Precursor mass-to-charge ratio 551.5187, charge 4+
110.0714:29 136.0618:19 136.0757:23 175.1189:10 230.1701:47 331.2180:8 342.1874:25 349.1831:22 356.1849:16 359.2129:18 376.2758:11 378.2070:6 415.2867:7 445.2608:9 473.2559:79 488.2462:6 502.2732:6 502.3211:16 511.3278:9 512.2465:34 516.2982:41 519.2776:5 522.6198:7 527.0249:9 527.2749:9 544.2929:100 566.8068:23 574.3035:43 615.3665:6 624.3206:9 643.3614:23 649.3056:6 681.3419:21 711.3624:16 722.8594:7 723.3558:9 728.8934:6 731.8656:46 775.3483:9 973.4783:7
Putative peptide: (+229.16)-ENAVTNDK(+229.16)GS(+79.97)HYSSR
Match confidence: high, 99%
Mods: a TMT 6/10/11-plex tag on the N-terminus, a TMT 6/10/11-plex tag on K8 and phosphorylation on S10
Error: -0.7 ppm
Intensity explained: 75%
Backbone bonds with an ion: 9 of 14
Protein match: RNA-binding protein, putative (PF3D7_1110400, Q8IIQ7)
Species: Plasmodium falciparum
Observed mass: 2202.046 Da
Order taken from the database: T5-D7, K8-S10
Fragment assignments: immonium H at 110.0714, immonium Y at 136.0757, y1 at 175.1189, cleaved tag at 230.1701, a1 at 331.2180, y3 at 349.1831, b1 at 359.2129, int. K(+229.16)G at 415.2867, a2 at 445.2608, b2 at 473.2559, y4 at 512.2465, a3 at 516.2982, prec-H3PO4++++ at 527.0249, prec-H3PO4++++ M+1 at 527.2749, b3 at 544.2929, y8-H3PO4++ at 566.8068, a4 at 615.3665, y9-H3PO4++ at 624.3206, b4 at 643.3614, y5 at 649.3056, y10-H3PO4++ at 681.3419, b10-H3PO4++ at 728.8934, y11-H3PO4++ at 731.8656, y7-H3PO4 at 775.3483, b7 at 973.4783

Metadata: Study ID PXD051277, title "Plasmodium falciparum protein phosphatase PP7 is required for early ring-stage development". Taxonomy: Plasmodium falciparum 3D7. Conditions of this sample: strain: 3D7 DiCre PP7-HA:loxP; material: schizonts (saponin-lysed parasite pellet); medium: RPMI 1640 with Albumax II in human erythrocytes; extract: SMOAC phosphopeptide enrichment, basic reversed-phase fractionation; tmt channels: vehicle (DMSO) vs rapamycin-induced PP7 disruption, 5 each; fraction: fraction 4. Proteolysis: trypsin. Mass spectrometer Orbitrap Eclipse, fragmentation HCD.